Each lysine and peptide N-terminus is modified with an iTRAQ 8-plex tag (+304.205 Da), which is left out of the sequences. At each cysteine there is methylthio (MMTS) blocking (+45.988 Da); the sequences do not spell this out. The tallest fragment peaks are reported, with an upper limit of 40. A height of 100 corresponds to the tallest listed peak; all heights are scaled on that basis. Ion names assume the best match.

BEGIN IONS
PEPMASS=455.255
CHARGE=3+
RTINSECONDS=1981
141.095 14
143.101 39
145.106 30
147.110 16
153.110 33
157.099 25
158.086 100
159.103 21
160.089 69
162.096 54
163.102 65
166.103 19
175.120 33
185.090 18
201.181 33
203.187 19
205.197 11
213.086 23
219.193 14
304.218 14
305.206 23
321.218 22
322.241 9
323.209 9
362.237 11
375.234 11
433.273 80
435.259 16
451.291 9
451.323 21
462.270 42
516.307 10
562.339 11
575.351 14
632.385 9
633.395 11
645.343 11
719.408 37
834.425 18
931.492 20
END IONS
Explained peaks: 175.120 = y1 +R, 375.234 = y3 +SI, 462.270 = y4 +S, 575.351 = y5 +I, 632.385 = y6 +G, 719.408 = y7 +S, 834.425 = y8 +D, 931.492 = y9 +P, 433.273 = b1 +Q, 645.343 = b3 +PD
Suggested sequence: QPDSGISSIR
Certainty: confident, 99%
Modified residues: only the fixed ones
Elemental formula: C50[13C]7H98N17[15N]O20
Monoisotopic mass: 1362.7410 Da
Bond coverage: 8 of 9
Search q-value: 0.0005
Protein: Dolichyl-diphosphooligosaccharide--protein glycosyltransferase subunit 1 (RPN1, P04843)
Residues: 269-278
Protein's organism: Homo sapiens
Measured neutral mass: 1362.743 Da

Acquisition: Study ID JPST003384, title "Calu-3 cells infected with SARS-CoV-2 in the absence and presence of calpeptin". The sample was obtained from Homo sapiens. Sample conditions: strain: Calu-3; material: cells. Proteolytic enzyme: trypsin. What were the spectra measured on? TripleTOF 5600.